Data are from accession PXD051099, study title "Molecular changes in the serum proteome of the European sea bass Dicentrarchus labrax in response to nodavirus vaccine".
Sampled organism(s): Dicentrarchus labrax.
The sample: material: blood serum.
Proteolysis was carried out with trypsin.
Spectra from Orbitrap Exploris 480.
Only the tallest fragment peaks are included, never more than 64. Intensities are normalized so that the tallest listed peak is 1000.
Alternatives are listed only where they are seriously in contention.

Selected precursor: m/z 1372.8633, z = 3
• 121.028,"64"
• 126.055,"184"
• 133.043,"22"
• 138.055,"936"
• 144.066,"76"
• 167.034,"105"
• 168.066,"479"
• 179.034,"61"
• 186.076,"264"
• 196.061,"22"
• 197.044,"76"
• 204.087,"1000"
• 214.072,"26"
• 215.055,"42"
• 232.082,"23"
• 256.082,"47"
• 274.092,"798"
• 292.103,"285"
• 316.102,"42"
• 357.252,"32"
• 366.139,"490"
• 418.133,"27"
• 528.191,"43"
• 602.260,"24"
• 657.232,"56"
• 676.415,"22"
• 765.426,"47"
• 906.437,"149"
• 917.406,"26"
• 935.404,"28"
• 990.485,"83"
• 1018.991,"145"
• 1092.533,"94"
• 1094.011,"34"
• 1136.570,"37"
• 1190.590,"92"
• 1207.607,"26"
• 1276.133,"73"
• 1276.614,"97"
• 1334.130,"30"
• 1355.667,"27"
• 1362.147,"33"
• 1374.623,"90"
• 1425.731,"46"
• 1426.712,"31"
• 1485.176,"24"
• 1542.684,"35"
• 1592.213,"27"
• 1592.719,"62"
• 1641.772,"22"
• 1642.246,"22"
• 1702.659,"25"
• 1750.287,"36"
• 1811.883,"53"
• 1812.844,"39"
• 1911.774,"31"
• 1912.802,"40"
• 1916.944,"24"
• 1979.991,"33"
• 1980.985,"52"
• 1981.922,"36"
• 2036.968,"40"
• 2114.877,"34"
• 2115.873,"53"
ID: no reliable match
Observed mass: 4115.568 Da